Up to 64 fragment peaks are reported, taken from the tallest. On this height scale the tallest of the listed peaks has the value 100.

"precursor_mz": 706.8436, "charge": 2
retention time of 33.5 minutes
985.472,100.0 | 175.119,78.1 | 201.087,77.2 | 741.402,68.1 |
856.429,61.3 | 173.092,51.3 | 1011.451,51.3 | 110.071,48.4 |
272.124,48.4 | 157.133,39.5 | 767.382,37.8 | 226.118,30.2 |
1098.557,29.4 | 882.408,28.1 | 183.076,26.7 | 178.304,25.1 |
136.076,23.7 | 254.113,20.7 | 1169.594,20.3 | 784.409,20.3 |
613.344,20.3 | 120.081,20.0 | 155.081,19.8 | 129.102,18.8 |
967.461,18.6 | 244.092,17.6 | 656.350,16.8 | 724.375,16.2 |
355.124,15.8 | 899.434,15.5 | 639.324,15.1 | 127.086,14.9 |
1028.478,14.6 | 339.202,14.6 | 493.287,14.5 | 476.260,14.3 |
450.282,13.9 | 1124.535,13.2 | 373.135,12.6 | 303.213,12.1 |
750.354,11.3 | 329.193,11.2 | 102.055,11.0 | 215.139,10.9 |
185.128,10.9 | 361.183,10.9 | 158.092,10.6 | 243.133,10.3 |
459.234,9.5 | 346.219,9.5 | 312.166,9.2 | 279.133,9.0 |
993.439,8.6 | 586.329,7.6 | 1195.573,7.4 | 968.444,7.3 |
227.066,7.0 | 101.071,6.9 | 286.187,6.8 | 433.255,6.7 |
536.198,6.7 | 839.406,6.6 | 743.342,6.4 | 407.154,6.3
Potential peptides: no peptide assigned

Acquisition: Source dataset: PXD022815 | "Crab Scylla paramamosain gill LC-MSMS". Sampled organism(s): Scylla paramamosain. Digestion protease: trypsin. Data were collected with HCD fragmentation on Orbitrap Fusion Lumos.